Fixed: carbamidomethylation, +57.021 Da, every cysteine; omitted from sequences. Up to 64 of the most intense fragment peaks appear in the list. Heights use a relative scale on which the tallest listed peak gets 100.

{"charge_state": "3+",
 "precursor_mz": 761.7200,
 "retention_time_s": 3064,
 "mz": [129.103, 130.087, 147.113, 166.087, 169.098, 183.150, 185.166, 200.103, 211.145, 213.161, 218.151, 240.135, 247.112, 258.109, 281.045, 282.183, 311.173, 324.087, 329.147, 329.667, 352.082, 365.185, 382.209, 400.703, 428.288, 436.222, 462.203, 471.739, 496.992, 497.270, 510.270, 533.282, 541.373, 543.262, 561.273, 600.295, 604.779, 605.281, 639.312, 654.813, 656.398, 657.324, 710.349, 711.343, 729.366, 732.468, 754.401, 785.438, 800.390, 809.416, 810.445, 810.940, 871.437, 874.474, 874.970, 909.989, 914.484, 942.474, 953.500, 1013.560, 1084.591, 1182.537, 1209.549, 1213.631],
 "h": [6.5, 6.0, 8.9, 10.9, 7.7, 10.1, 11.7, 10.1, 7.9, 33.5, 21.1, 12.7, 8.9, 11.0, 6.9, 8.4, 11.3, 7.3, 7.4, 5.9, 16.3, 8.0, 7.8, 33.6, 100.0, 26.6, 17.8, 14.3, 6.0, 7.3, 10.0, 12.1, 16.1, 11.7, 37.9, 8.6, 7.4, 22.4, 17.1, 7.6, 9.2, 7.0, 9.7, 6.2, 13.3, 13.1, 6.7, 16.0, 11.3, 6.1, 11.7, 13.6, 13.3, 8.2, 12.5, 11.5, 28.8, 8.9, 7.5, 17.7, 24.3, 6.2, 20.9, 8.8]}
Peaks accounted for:
y(1)	147.113
y(2)	218.151
y(4)	428.288
y(5)	541.373
y(6)	656.398
y(7)	785.438
y(8)	914.484
y(9)	1013.560
y(10)	1084.591
y(11)	1213.631
b(2)	247.112
b(5)	462.203
b(6)	561.273
b(8)	729.366
b(9)	800.390
b(10)	871.437
b(11)	942.474
y(1)-H2O	129.103
y(1)-NH3	130.087
b(6)-CH4SO	497.270
b(6)-H2O	543.262
b(13)-NH3	1182.537
PA internal	169.098
IP-CO internal	183.150
AQ internal	200.103
IP internal	211.145
PAA internal	240.135
QE internal	258.109
PIA internal	282.183
PAAA internal	311.173
AQE internal	329.147
PAAAA internal	382.209
PAAAAQ internal	510.270
Peptide matches:
#1 VM[Oxidation]SGAVPAAAAQEAVEEDIPIAK | 0.90
Chemical formula: C98H163N25O35S | Calculated mass: 2282.1464 Da | Explained intensity: 56% | Cleavages seen: 17 of 22 | Species: Homo sapiens | Neutral mass: 2282.138 Da | Order not shown by the fragments: V1-M2, S3-A5, P7-A8, P20-I21

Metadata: In terms of species, the sample is from Homo sapiens. How were the ions fragmented? By HCD.